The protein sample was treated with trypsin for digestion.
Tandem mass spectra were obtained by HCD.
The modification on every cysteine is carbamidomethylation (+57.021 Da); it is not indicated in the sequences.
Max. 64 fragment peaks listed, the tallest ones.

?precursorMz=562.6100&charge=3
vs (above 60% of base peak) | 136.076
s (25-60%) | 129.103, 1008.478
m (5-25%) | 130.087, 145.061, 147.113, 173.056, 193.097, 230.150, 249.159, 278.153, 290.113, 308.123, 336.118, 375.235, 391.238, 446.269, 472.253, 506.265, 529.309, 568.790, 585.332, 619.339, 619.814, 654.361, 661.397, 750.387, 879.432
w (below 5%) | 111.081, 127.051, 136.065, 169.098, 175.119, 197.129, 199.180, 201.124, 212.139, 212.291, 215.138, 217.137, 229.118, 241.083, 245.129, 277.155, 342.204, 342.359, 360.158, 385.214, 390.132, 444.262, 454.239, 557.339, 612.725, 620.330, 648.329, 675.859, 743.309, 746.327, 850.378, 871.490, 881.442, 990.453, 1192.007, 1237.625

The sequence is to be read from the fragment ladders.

The precursor, m/z 562.6100 with charge state 3+, has neutral mass 1684.808 Da.

Series: y; read from: C-terminus; start: water plus a proton (19.018):
y1 147.113: +128.095 = K
y2 278.153: +131.040 = M
y3 391.238: +113.085 = L/I
y4 506.265: +115.027 = D
y5 619.339: +113.074 = L/I
y6 750.387: +131.048 = M
y7 879.432: +129.045 = E
y8 1008.478: +129.046 = E
y10 1237.625: +229.147 = a mass that would fit K + T
Subtract the last y ion from the whole peptide (MH+): 448.19 = residues left unassigned

Starting from a proton (1.007), the b series reads from the N-terminus:
b2 173.056: +172.049 = a mass that would fit D + G
b3 336.118: +163.062 = Y

Given the precursor mass, the b ion at 336.118 and the y ion at 1237.625 break bonds that are 113.08 apart: L/I

These singly charged ions give only part of the sequence: <172.049>YL<229.147>EEMLDLMK. Mass does not tell L from I, so L stands for either.

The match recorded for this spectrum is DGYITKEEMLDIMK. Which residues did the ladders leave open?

The gap of 172.049 is DG, calculated 172.048.
The gap of 229.147 is TK, calculated 229.143.
Its calculated mass is 1684.805 Da, and the precursor gives 1684.808.

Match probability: 99%
Matched peaks: 129.103 [y1-H2O] | 130.087 [y1-NH3] | 136.076 [imm Y] | 145.061 [a2] | 147.113 [y1] | 173.056 [b2] | 197.129 [internal-IT-H2O] | 201.124 [internal-LD-CO] | 212.139 [internal-TK-H2O] | 215.138 [internal-IT] | 229.118 [internal-LD] | 230.150 [internal-TK] | 249.159 [internal-YI-CO] | 277.155 [internal-YI] | 278.153 [y2] | 308.123 [a3] | 336.118 [b3] | 342.204 [internal-LDI] | 360.158 [internal-MLD] | 390.132 [internal-EEM] | 391.238 [y3] | 506.265 [y4] | 568.790 [y9^2] | 619.339 [y5] | 675.859 [y11^2] | 750.387 [y6] | 879.432 [y7] | 990.453 [y8-H2O] | 1008.478 [y8] | 1237.625 [y10]